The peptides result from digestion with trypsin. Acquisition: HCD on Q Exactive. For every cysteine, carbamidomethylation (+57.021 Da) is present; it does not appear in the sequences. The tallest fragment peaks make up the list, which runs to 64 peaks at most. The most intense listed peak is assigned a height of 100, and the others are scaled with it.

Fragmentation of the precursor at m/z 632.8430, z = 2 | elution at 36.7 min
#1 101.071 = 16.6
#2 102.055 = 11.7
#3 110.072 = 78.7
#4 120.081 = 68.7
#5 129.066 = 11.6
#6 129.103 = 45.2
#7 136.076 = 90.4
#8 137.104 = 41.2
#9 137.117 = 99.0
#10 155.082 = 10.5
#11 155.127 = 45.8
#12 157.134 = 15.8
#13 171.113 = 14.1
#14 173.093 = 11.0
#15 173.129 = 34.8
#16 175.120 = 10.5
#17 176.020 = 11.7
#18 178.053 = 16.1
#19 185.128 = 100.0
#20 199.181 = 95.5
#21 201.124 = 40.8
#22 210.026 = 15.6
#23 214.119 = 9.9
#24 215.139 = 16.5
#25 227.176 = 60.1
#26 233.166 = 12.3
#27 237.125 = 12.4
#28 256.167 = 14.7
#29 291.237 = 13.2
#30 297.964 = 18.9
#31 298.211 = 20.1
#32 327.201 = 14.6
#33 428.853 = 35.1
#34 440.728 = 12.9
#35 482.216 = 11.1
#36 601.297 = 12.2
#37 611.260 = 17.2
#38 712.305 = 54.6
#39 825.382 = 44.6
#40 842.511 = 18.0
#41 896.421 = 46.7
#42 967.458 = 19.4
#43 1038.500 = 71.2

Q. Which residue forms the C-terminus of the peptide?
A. Residue: arginine (R).

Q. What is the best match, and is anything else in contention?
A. {"ILAAALTECHR(+10)": "99%"}

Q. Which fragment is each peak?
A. Imm-E 102.055 | Imm-H 110.072 | y1 185.128 | a2 199.181 | internal-AAA 214.119 | internal-LT 215.139 | b2 227.176 | b3 298.211 | internal-LAAA 327.201 | y3 482.216 | y4 611.260 | y5 712.305 | y6 825.382 | y7 896.421 | y8 967.458 | y9 1038.500

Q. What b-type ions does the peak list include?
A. b2 and b3.

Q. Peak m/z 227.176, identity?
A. For m/z 227.176, the assignment is b2: the first 2 residues (IL), charge 1+.